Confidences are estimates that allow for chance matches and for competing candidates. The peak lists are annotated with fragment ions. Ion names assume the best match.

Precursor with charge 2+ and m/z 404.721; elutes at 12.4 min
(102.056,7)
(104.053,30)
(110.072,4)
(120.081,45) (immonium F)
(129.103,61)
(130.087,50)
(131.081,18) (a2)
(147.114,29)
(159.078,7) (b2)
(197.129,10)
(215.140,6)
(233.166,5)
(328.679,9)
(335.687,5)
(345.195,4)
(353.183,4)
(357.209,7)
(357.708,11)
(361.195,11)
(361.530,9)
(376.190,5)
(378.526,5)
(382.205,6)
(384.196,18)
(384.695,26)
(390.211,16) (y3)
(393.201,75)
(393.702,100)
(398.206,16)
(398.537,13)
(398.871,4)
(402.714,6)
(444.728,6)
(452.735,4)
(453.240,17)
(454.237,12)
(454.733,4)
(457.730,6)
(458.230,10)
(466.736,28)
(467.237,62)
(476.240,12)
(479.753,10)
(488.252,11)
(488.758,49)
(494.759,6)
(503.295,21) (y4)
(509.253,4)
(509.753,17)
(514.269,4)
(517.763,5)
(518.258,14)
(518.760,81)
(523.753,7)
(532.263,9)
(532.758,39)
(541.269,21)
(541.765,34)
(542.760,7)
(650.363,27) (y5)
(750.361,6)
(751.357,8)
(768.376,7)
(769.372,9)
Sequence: SAFLQSR, highly likely, 90%
Molecular formula: C35H57N11O11 | Theoretical neutral mass: 807.4239 Da | Share of listed intensity explained: 11% | Bonds covered: 3 of 6 | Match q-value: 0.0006 | From protein: Alcohol dehydrogenase, iron-type, conserved site (DEACI_0748, A0A8S0W1X7) | Protein's organism: Acididesulfobacillus acetoxydans | Neutral mass: 807.427 Da | Residues whose order the peaks leave open: S1-A2, Q5-R7

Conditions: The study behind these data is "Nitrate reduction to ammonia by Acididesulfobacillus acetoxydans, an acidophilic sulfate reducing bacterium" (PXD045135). Species of origin: Acididesulfobacillus acetoxydans. Experimental condition: strain: DSM 29876; material: cells; medium: anoxic basal medium with glycerol and yeast extract; time: mid-exponential phase; treatment: sulfate as electron acceptor (20 mM sulfate). Proteins were cut into peptides with trypsin. Fragmentation was carried out by HCD, with Orbitrap Exploris 480 as the instrument.